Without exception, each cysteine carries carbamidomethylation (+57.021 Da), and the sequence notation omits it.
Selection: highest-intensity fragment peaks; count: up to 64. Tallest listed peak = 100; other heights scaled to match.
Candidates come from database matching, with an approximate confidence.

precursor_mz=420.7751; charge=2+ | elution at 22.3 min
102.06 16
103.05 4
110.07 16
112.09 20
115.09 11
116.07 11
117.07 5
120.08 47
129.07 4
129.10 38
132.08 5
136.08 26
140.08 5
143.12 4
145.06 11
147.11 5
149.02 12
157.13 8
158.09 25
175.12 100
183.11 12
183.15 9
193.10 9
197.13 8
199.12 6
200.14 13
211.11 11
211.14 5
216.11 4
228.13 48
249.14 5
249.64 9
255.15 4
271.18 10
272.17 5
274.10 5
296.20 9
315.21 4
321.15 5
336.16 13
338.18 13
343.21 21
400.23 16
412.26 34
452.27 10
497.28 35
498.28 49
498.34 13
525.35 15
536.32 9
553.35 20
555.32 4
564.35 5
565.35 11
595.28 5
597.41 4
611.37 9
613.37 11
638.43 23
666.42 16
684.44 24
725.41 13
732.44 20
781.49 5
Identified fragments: y1 = 175.12, prec-NH3++ = 412.26, y1-NH3 = 158.09, y6 = 684.44, a6 = 638.43, b3 = 343.21, b5 = 553.35, imm. R-NH3 = 112.09, b6 = 666.42, a5 = 525.35, y4 = 498.34, y2-NH3 = 271.18, b5-NH3 = 536.32, a3 = 315.21, y5 = 597.41
Ranked matches:
  RSVPLLR (almost certain)
Modifications: none; Precursor error: +1.8 ppm; Bond coverage: 5 of 6; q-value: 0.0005; Protein match: FAST kinase domain-containing protein 4 (TBRG4, Q969Z0); Organism: Homo sapiens; Measured neutral mass: 839.536 Da; Residues whose order the peaks leave open: P4-L5

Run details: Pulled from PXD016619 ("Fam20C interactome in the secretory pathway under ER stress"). This sample is of Homo sapiens origin. Sample conditions: strain: HepG2; material: cells; genotype: FLAG-tagged Fam20C overexpression; extract: anti-FLAG immunoprecipitation, in-gel digest. Cleaved with trypsin. Spectra from Q Exactive, fragmentation method HCD.